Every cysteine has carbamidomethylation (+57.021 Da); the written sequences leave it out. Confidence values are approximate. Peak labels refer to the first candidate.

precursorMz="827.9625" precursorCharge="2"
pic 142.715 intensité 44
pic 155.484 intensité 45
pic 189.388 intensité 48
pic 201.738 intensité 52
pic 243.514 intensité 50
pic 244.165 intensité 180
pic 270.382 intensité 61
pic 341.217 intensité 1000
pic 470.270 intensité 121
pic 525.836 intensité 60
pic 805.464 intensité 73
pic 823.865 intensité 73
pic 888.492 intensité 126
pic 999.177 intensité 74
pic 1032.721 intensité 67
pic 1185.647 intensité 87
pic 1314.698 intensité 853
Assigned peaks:
244.165 → y2
341.217 → y3
1185.647 → y11
470.270 → b4
888.492 → b8
1314.698 → b12
Rank 1: VRVDGVVYPLTDPPK, 90%
Modified residues: none
Intensity explained: 79%
Backbone bonds with an ion: 4 of 14
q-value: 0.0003
Protein: UvrABC system protein A (uvrA, A0QYW4)
Location: 178-192
Observed mass: 1653.910 Da
Residues whose order the peaks leave open: V1-D4, G5-Y8, P9-D12, P14-K15

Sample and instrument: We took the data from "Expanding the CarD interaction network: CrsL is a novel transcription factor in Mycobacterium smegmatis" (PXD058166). Derived from Mycolicibacterium smegmatis. Experimental condition: material: cells; genotype: ApeB-FLAG; treatment: anhydrotetracycline induction; dose: 10 ng/mL anhydrotetracycline; time: exponential phase (6 h); medium: Middlebrook 7H9 with 0.2% glycerol and 0.05% Tween 80; extract: anti-FLAG immunoprecipitation eluate. The protease here was trypsin. Precursors were fragmented using HCD; instrument: Orbitrap Fusion Lumos.